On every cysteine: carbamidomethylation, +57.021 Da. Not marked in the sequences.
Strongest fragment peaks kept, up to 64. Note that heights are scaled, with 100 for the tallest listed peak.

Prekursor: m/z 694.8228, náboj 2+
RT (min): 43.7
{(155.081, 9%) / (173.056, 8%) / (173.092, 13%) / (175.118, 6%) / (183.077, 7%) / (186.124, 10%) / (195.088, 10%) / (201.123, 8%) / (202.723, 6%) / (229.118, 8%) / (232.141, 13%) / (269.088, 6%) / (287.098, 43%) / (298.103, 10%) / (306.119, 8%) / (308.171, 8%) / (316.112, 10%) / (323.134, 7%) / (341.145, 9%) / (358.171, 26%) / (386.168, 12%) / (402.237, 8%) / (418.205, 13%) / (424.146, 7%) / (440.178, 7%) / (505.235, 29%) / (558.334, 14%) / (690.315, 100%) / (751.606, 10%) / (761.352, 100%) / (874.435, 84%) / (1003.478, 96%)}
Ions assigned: 173.056 is b2; 175.118 is y1; 201.123 is internal VE-28; 229.118 is internal VE; 232.141 is y2; 269.088 is b3-18; 287.098 is b3; 358.171 is a4; 386.168 is b4; 418.205 is y4; 505.235 is y5; 690.315 is y7; 761.352 is y8; 874.435 is y9; 1003.478 is y10
Sequence: GDNVELAGQSGEGR 99%
Modifications: none; Calculated mass: 1387.6328 Da; Error: -1.3 ppm; Explained intensity: 78%; Bonds covered: 10 of 13; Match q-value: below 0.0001; Taxon: Pseudomonas aeruginosa

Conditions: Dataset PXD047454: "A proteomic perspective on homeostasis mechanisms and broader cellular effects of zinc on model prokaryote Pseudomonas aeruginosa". Organism(s): Pseudomonas aeruginosa PAO1. Sample details: material: cells; medium: M9 minimal medium; time: 16 h (mid-log phase). The peptides come from proteins digested with trypsin. Acquisition instrument: Q Exactive.